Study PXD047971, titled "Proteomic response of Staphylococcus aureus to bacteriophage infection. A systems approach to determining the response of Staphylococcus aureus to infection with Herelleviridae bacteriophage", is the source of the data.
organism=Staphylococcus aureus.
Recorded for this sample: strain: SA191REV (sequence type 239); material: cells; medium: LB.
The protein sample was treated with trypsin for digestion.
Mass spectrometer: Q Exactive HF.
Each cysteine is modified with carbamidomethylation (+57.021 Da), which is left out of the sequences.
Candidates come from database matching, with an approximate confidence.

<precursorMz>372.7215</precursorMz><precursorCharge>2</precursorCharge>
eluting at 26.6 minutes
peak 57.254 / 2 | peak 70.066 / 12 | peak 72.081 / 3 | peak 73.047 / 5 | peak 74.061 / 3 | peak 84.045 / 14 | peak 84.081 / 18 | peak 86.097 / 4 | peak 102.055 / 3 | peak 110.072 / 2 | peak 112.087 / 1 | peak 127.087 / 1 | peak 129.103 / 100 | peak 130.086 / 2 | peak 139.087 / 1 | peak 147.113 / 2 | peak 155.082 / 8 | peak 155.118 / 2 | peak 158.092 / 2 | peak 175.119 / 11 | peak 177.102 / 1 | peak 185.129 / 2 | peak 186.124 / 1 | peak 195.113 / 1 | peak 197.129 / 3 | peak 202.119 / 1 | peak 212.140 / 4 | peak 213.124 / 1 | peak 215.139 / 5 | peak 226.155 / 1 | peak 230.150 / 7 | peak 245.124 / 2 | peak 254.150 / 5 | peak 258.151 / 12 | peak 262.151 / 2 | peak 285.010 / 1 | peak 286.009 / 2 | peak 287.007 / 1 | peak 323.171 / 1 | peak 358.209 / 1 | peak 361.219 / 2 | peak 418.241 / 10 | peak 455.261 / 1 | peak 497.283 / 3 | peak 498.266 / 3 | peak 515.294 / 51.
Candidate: TKPGVSR, 99%
PTMs: none
Elemental formula: C31H57N11O10
Calculated mass: 743.4290 Da
Mass error: -0.7 ppm
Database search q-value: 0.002
Observed mass: 743.428 Da
Stretches of unproven order: T1-K2
Labelled peaks:
peak 57.254 / 2 unknown | peak 70.066 / 12 imm(P) | peak 72.081 / 3 imm(V) | peak 73.047 / 5 unknown | peak 74.061 / 3 a1+ | peak 84.045 / 14 unknown | peak 84.081 / 18 imm(K-NH3) | peak 86.097 / 4 unknown | peak 102.055 / 3 unknown | peak 110.072 / 2 unknown | peak 112.087 / 1 imm(R-NH3) | peak 127.087 / 1 unknown | peak 129.103 / 100 unknown | peak 130.086 / 2 unknown | peak 139.087 / 1 unknown | peak 147.113 / 2 unknown | peak 155.082 / 8 unknown | peak 155.118 / 2 unknown | peak 158.092 / 2 y1-NH3+ | peak 175.119 / 11 y1+ | peak 177.102 / 1 unknown | peak 185.129 / 2 unknown | peak 186.124 / 1 unknown | peak 195.113 / 1 unknown | peak 197.129 / 3 unknown | peak 202.119 / 1 unknown | peak 212.140 / 4 b2-H2O+ | peak 213.124 / 1 b2-NH3+ | peak 215.139 / 5 unknown | peak 226.155 / 1 unknown | peak 230.150 / 7 b2+ | peak 245.124 / 2 y2-NH3+ | peak 254.150 / 5 int(PGV) | peak 258.151 / 12 y5++ | peak 262.151 / 2 y2+ | peak 285.010 / 1 unknown | peak 286.009 / 2 unknown | peak 287.007 / 1 unknown | peak 323.171 / 1 unknown | peak 358.209 / 1 unknown | peak 361.219 / 2 y3+ | peak 418.241 / 10 y4+ | peak 455.261 / 1 unknown | peak 497.283 / 3 y5-H2O+ | peak 498.266 / 3 y5-NH3+ | peak 515.294 / 51 y5+.